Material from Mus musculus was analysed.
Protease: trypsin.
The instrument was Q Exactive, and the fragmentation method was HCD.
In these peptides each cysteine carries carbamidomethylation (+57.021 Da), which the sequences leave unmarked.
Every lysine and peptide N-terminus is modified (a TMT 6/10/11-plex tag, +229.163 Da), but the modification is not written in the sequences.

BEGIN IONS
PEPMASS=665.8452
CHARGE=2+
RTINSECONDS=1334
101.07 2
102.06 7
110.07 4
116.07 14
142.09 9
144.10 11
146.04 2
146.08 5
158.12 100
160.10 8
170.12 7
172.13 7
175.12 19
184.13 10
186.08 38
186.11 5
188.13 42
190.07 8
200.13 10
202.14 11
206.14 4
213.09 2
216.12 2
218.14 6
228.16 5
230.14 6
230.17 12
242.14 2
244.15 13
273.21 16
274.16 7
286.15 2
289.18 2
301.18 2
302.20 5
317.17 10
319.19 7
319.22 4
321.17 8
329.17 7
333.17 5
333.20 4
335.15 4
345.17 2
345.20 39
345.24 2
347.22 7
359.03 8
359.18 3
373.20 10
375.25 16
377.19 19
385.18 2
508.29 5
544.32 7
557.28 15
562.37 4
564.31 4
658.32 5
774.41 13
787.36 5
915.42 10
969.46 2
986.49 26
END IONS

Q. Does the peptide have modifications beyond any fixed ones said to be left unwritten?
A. Nope.

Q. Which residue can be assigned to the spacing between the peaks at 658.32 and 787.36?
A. Observed 129.04, residue mass 129.04, matched to glutamate (E).

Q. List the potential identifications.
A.
#1 DPDTEQLQR [0.99]

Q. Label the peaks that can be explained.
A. 175.12: y1, 544.32: y4, 774.41: y6, 986.49: y8, 345.20: b1, 557.28: b3, 658.32: b4, 787.36: b5, 915.42: b6, 286.15: y2-NH3, 969.46: y8-NH3, 101.07: Q immonium, 102.06: E immonium, 230.17: cleaved tag

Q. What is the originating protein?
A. Cadherin-15 (Cdh15, P33146), residues 400 to 408.

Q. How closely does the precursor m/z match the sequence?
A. The m/z should be 665.8437 in theory, so the error is +2.3 ppm.